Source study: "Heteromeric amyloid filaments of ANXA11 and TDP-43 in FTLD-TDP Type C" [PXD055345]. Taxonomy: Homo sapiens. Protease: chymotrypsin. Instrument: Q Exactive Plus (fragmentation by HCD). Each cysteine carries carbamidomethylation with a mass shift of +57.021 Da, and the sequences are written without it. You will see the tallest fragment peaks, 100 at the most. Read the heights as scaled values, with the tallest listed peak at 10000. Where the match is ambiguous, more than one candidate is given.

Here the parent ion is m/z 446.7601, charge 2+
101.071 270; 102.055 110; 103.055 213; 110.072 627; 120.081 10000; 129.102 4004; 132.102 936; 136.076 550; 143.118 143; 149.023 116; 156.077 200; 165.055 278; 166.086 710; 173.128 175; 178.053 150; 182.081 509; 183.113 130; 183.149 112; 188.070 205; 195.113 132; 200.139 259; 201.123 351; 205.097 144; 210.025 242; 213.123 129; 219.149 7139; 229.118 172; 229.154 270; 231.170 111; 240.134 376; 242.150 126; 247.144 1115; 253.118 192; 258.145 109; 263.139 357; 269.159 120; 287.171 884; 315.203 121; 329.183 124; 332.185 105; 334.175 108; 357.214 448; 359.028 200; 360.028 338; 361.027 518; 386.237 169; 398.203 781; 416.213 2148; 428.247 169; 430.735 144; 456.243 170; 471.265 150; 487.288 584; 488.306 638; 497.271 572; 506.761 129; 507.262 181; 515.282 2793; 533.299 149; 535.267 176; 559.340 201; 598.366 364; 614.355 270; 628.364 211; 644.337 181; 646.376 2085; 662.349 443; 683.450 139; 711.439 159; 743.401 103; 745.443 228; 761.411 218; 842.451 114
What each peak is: 132.10 -> y1, 231.17 -> y2, 488.31 -> y4, 559.34 -> y5, 646.38 -> y6, 745.44 -> y7, 247.14 -> b2, 334.18 -> b3, 662.35 -> b6, 761.41 -> b7, 628.36 -> y6-18, 644.34 -> b6-18, 743.40 -> b7-18, 219.15 -> a2, 200.14 -> int. AK, 201.12 -> int. EV-28, 229.12 -> int. EV, 240.13 -> int. KE-18, 258.15 -> int. KE, 269.16 -> int. SAK-18, 287.17 -> int. SAK, 329.18 -> int. AKE, 357.21 -> int. KEV, 386.24 -> int. VSAK, 416.21 -> int. SAKE, 428.25 -> int. AKEV, 102.06 -> imm. E, 120.08 -> imm. F
Top hit: FVSAKEVL
Confidence: confident, 99%
Modifications: none
Molecular formula: C42H69N9O12
Precursor mass error: -1.0 ppm
Matched intensity: 62%
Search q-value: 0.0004
Order taken from the database: K5-E6